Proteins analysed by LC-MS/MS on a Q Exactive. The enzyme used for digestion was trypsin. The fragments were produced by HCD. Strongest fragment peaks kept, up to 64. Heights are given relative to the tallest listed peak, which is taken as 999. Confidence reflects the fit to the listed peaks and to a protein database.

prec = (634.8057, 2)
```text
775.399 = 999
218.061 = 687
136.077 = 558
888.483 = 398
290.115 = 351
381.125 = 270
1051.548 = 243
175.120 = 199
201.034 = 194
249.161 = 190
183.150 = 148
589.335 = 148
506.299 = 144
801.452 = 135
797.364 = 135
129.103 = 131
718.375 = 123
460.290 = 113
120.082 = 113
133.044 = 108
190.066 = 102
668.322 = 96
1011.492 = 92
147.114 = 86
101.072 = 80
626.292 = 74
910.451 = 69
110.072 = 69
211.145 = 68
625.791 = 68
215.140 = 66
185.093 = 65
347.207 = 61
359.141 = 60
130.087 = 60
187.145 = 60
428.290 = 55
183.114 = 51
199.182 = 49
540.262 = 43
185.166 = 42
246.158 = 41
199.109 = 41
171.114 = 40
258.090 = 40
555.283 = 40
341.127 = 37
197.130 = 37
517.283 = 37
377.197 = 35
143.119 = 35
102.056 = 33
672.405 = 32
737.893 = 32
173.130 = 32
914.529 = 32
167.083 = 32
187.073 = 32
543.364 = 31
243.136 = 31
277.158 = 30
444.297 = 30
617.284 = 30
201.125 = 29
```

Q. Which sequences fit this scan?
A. GC[+57.0215]YIGQ[+0.9840]ELTAR
Posterior probability: 0.99
Runners-up: none in contention

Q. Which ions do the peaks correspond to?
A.
mz,ion
102.056,immonium E
133.044,immonium C(cam)
136.077,immonium Y
143.119,internal IG-CO
171.114,internal IG
175.120,y_1
187.073,internal GQ[+0.9840]
187.145,internal LT-CO
190.066,a_2
197.130,internal LT-H2O
215.140,internal LT
218.061,b_2
243.136,internal EL
246.158,y_2
249.161,internal YI-CO
277.158,internal YI
347.207,y_3
381.125,b_3
460.290,y_4
589.335,y_5
626.292,p-NH3^2
718.375,y_6
775.399,y_7
888.483,y_8
1051.548,y_9

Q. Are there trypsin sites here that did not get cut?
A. It has none.

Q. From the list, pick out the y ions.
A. y1, y2, y3, y4, y5, y6, y7, y8 and y9.